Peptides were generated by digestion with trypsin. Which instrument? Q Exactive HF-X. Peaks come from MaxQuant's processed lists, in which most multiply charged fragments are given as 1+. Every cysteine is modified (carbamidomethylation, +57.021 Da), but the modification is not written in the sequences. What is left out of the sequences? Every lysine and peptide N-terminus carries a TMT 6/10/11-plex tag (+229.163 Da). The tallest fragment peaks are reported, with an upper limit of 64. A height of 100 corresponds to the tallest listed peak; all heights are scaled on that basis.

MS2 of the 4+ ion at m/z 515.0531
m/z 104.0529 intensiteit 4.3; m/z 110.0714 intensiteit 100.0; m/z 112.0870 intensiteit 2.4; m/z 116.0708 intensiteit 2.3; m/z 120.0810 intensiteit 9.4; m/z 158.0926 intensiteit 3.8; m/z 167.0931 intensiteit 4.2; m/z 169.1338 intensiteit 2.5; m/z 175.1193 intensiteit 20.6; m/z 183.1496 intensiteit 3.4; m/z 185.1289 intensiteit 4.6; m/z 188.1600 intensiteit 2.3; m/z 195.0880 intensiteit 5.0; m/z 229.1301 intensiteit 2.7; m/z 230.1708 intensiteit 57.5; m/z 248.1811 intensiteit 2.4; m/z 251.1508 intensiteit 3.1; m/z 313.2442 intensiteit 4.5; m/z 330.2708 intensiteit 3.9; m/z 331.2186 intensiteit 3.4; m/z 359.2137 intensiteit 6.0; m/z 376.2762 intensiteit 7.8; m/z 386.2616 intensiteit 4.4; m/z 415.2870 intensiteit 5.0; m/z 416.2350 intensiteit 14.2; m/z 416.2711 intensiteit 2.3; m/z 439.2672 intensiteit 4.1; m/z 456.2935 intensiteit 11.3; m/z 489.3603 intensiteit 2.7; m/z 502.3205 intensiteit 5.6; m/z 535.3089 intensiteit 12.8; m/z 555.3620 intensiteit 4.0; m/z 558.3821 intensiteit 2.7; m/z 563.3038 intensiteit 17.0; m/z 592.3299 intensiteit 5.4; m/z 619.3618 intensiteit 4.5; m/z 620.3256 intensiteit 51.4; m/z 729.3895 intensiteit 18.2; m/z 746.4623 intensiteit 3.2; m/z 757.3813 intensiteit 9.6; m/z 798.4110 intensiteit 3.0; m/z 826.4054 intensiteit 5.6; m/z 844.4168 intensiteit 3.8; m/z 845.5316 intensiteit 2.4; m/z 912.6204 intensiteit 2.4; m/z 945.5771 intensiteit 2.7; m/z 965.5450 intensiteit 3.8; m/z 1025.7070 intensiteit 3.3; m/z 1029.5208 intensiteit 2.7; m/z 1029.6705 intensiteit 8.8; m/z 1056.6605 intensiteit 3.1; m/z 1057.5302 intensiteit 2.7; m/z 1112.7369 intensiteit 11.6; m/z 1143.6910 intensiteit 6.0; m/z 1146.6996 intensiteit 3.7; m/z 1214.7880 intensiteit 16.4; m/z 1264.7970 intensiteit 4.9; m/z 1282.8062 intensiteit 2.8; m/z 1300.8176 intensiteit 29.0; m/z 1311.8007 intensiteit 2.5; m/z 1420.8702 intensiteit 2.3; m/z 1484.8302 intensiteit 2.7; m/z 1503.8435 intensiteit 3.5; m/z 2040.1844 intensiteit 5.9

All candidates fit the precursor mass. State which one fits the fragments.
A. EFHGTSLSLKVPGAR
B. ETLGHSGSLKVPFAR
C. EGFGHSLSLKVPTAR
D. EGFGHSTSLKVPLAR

EGFGHSTSLKVPLAR, candidate D.

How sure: high
Peak identities: immonium H 110.0714 | immonium R-NH3 112.0870 | immonium F 120.0810 | y1-NH3 158.0926 | internal GH-CO 167.0931 | y1 175.1193 | internal LA 185.1289 | internal GH 195.0880 | y2-NH3 229.1301 | tag ion 230.1708 | a1 331.2186 | b1 359.2137 | b2 416.2350 | y4-NH3 439.2672 | y4 456.2935 | a3 535.3089 | y5 555.3620 | internal SLK 558.3821 | b3 563.3038 | a4 592.3299 | b4 620.3256 | a5 729.3895 | b5 757.3813 | b6-H2O 826.4054 | b6 844.4168 | y6 912.6204 | y7 1025.7070 | y8 1112.7369 | y10-H2O 1282.8062 | y10 1300.8176 | b10-H2O 1484.8302